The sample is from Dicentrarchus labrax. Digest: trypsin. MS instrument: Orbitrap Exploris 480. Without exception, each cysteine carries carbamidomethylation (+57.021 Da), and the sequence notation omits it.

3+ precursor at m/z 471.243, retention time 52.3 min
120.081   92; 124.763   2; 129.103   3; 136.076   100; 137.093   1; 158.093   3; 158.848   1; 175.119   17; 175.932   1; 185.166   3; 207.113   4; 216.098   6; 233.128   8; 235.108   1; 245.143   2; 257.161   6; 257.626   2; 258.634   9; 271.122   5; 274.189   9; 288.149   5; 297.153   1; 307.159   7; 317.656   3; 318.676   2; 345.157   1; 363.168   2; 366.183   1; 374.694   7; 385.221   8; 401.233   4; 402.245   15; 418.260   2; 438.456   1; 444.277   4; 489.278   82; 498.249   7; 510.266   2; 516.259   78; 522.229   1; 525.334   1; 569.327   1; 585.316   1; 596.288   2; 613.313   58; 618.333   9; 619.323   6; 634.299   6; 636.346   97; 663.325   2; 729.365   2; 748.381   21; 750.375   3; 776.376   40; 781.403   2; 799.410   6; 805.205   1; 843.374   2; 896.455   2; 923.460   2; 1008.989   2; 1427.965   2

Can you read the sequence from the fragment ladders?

Precursor m/z = 471.243, charge = 3+, neutral mass = 1410.707 Da.

Take water plus a proton (19.018) as the start and read the y series from the C-terminus:
y1 175.119: +156.101 = R
y2 274.189: +99.070 = V
y3 402.245: +128.056 = Q
y4 489.278: +87.033 = S
y5 636.346: +147.068 = F
y6 799.410: +163.064 = Y
y7 896.455: +97.045 = P
Last y -> MH+ (whole peptide): 515.26 = an unassigned stretch

b series | from N-terminus | start H+ (1.007):
b2 288.149: +287.142 = possibly M + R, or T + W
b3 401.233: +113.084 = L/I
b4 516.259: +115.026 = D
b5 613.313: +97.054 = P
b6 776.376: +163.063 = Y

Result: <287.142>LDPYFSQVR, incomplete where a mass is shown. L stands for leucine or isoleucine, which have the same mass.

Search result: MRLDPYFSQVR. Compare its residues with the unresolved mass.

MR accounts for the 287.142 gap (calc. 287.142).
The whole peptide comes to 1410.708 Da, against 1410.707 measured.

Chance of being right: 99%
Marked peaks: 120.081 [imm F] | 136.076 [imm Y] | 158.093 [y1-NH3] | 175.119 [y1] | 207.113 [int FS-CO] | 216.098 [int SQ] | 235.108 [int FS] | 245.143 [y4++] | 257.161 [y2-NH3] | 258.634 [b4++] | 271.122 [b2-NH3] | 274.189 [y2] | 288.149 [b2] | 307.159 [b5++] | 318.676 [y5++] | 345.157 [int FSQ-H2O] | 363.168 [int FSQ] | 385.221 [y3-NH3] | 401.233 [b3] | 402.245 [y3] | 489.278 [y4] | 498.249 [b4-H2O] | 516.259 [b4] | 585.316 [a5] | 596.288 [b5-NH3] | 613.313 [b5] | 618.333 [y5-H2O] | 619.323 [y5-NH3] | 636.346 [y5] | 748.381 [a6] | 776.376 [b6] | 781.403 [y6-H2O] | 799.410 [y6] | 896.455 [y7]